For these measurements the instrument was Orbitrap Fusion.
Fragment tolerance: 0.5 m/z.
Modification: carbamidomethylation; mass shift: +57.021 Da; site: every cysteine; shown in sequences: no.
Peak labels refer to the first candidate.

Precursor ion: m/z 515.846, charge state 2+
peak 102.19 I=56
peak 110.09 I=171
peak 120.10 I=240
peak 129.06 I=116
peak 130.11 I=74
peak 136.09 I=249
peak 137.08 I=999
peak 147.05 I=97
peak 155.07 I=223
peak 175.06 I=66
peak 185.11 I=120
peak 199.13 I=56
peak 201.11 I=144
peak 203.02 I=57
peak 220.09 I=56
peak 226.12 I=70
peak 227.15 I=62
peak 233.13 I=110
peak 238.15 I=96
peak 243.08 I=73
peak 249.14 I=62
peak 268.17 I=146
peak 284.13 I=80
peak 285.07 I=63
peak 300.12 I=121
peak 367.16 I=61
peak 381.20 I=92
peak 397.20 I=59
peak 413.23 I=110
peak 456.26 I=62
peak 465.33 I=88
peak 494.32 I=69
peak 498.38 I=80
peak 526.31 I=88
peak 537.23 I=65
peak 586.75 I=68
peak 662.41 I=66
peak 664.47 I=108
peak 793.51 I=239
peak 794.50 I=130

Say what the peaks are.
y1-H2O+	137.08
y1+	155.07
b2-H2O+	220.09
b2+	238.15
y2+	268.17
b3+	367.16
y3+	381.20
y7++	397.20
y8-H2O++	456.26
y8++	465.33
y4+	494.32
b5+	537.23
y6+	664.47
y7+	793.51
y7+ M+1	794.50

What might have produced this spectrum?
TK(+8)EAVLLLK(+8)
Probability: 0.99